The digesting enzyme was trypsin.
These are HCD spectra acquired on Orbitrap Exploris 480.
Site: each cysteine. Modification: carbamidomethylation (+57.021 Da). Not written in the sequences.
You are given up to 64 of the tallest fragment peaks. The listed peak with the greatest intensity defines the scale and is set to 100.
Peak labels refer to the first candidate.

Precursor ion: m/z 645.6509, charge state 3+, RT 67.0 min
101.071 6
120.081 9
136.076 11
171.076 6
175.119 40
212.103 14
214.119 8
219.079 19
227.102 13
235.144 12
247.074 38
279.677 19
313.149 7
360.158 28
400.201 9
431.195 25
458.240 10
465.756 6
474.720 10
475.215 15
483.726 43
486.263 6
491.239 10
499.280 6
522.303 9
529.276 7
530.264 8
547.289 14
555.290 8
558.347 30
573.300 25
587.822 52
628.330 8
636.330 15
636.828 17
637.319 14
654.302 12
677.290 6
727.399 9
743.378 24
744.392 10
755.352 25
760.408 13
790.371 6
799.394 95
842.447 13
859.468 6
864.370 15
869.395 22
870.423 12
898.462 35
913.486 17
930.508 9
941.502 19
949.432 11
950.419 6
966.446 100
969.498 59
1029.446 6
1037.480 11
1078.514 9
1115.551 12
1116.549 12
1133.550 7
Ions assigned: y1 +R (175.119); y4 +NAM (491.239); y5 +Y (654.302); y6 +T (755.352); y7 +N (869.395); y8 +P (966.446); y8++ (483.726); y9 +A (1037.480); b4 (486.263); b5 +S (573.300); b7 +PE (799.394); b7++ (400.201); b8 +V (898.462); b9 +A (969.498); y8-H2O++ (474.720); y8-NH3++ (475.215); b5-H2O (555.290); a9 (941.502); PN internal (212.103); PE internal (227.102); PNT internal (313.149); Y immonium (136.076)
Rank 1: RTDLSPEVAPNTYNAMR [99%]
Monoisotopic mass: 1933.9316 Da
Mass error: -0.4 ppm
Share of listed intensity explained: 51%
Backbone bonds with an ion: 10 of 16
Residues whose order the peaks leave open: R1-L4, P6-E7, N14-M16
Another precursor seems to contribute: DMLAVSDNLRR (2+, m/z 645.33): b2 (247.074); b3 (360.158); b4 (431.195); b5 (530.264); y4 (558.347); y6 (760.408); y7 (859.468); y8 (930.508); b10 (1115.551)